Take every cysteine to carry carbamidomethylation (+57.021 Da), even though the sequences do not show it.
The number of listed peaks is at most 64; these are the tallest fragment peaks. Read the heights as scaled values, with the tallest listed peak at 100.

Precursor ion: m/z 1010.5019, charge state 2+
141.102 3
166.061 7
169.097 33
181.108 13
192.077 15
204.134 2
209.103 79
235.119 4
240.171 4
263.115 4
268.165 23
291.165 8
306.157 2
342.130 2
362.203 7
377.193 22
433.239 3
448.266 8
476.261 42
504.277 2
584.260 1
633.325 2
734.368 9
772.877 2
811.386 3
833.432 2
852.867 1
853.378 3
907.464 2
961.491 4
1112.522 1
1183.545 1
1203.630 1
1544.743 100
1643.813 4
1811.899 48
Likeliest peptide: AHPAVPEDLEQVTEAAASGK, secure
Theoretical neutral mass: 2018.9909 Da; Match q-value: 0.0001; Organism: Nitrososphaera viennensis; Neutral mass: 2018.989 Da; Order not fixed by the main ion series: A1-H2, P6-D8, L9-E10, G19-K20
What each peak is: 204.13 -> y2 +GK, 291.17 -> y3 +S, 362.20 -> y4 +A, 433.24 -> y5 +A, 504.28 -> y6 +A, 633.33 -> y7 +E, 734.37 -> y8 +T, 833.43 -> y9 +V, 961.49 -> y10 +Q, 1203.63 -> y12 +LE, 1544.74 -> y15 +PED, 772.88 -> y15++, 1643.81 -> y16 +V, 1811.90 -> y18 +PA, 209.10 -> b2 +AH, 306.16 -> b3 +P, 377.19 -> b4 +A, 476.26 -> b5 +V, 181.11 -> a2, 448.27 -> a5, 141.10 -> int(PA-CO), 169.10 -> int(PA), 235.12 -> int(HP), 268.17 -> int(PAV), 342.13 -> int(PED), 584.26 -> int(PEDLE)

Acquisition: Source organism: Nitrososphaera viennensis EN76. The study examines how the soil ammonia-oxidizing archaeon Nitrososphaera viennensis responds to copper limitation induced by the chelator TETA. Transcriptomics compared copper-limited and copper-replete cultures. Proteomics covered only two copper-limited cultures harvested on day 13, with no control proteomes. Recorded for this sample: strain: EN76; material: cells; treatment: copper limitation (TETA chelator); time: 13 days; extract: TRIzol protein extract. Digestion enzyme: trypsin. Source instrument: Q Exactive Plus. The peak lists were processed by MaxQuant, which moves fragments of known charge to their 1+ m/z.